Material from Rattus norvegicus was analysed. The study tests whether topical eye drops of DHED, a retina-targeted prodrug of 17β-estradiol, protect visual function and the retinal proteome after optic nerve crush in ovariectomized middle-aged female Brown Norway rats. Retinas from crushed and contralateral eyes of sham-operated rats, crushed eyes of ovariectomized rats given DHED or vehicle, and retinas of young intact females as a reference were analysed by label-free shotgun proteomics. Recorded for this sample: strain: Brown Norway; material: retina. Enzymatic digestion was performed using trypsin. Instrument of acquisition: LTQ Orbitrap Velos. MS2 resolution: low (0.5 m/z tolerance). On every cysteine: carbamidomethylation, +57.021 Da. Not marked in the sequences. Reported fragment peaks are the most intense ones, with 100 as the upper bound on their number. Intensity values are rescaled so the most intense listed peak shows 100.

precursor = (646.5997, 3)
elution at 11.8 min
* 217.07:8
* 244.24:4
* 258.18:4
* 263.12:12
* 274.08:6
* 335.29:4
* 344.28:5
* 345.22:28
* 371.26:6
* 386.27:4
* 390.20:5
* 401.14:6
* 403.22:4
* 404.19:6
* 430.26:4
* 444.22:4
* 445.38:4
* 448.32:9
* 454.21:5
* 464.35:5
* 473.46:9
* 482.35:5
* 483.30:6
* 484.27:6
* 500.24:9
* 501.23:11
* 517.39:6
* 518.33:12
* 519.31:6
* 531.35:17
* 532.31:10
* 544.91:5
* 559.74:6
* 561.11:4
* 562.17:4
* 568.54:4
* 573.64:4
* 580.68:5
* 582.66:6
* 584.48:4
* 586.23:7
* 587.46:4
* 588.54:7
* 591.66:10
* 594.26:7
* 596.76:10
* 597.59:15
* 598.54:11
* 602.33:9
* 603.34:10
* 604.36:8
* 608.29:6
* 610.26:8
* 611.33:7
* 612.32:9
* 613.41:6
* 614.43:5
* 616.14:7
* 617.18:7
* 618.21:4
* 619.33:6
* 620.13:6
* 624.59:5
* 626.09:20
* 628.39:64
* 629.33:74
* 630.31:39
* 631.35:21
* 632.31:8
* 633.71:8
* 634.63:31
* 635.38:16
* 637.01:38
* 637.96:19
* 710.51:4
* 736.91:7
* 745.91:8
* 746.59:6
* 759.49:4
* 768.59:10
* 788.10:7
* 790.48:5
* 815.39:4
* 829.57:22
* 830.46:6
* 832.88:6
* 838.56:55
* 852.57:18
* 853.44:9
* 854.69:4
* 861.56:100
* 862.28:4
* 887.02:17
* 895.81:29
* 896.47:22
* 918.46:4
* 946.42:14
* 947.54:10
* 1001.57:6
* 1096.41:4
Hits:
1. DTGENTEGKKDEDAGQDE - 99%
Molecular formula: C74H116N22O39
Error: +0.1 ppm
Share of listed intensity explained: 28%
Cleavages seen: 7 of 17
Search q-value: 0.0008
Organism: Rattus norvegicus
Measured neutral mass: 1936.777 Da
Order taken from the database: D1-T2, N5-E7, G8-A14, G15-Q16
Ions assigned: {"263.12": "y2 +DE", "448.32": "y4 +GQ", "596.76": "y11++", "768.59": "y14++ +NTE", "832.88": "y15++ +E", "861.56": "y16++ +G", "217.07": "b2 +DT", "274.08": "b3 +G", "403.22": "b4 +E", "838.56": "b16++", "895.81": "b17++ +D", "501.23": "y5-H2O", "852.57": "y16-H2O++", "500.24": "b5-NH3", "829.57": "b16-H2O++", "887.02": "b17-H2O++"}